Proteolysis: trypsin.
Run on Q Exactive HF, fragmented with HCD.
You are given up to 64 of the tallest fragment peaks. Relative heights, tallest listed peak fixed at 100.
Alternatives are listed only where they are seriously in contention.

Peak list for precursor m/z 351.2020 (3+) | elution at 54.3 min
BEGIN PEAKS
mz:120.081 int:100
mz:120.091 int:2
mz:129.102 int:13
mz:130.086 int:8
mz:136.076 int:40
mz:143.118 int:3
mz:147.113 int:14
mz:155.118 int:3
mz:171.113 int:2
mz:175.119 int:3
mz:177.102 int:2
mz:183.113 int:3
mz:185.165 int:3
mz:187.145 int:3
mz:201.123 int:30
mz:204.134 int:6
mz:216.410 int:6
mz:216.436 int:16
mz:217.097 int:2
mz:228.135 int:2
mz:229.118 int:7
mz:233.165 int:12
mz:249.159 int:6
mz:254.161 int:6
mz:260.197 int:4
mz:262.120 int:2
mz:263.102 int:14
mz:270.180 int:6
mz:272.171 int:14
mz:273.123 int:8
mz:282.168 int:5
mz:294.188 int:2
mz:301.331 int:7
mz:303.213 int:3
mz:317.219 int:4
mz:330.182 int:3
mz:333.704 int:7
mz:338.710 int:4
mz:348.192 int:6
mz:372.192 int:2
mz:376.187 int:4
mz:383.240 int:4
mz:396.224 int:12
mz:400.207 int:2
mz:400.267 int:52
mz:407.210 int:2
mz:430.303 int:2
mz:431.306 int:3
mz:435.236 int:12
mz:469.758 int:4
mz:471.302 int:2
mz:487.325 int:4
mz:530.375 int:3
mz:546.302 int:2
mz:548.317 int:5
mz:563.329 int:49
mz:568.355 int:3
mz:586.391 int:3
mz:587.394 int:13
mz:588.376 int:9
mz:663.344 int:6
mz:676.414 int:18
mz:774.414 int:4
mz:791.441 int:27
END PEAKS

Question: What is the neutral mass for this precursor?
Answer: The neutral mass is 1050.584 Da, from (m/z − 1.00728) × 3.

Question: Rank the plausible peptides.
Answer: IFN[Deamidated]LYPRK
Chance of being right: 99%
Alternative assignments: none found

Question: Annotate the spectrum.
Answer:
147.113 → y1
303.213 → y2
400.267 → y3
563.329 → y4
282.168 → y4 2+
676.414 → y5
338.710 → y5 2+
791.441 → y6
396.224 → y6 2+
469.758 → y7 2+
376.187 → b3
129.102 → y1-H2O
130.086 → y1-NH3
383.240 → y3-NH3
546.302 → y4-NH3
774.414 → y6-NH3
233.165 → a2
348.192 → a3
201.123 → internal-N[Deamidated]L-CO
229.118 → internal-N[Deamidated]L
254.161 → internal-PR
263.102 → internal-FN[Deamidated]
120.081 → Imm-F
136.076 → Imm-Y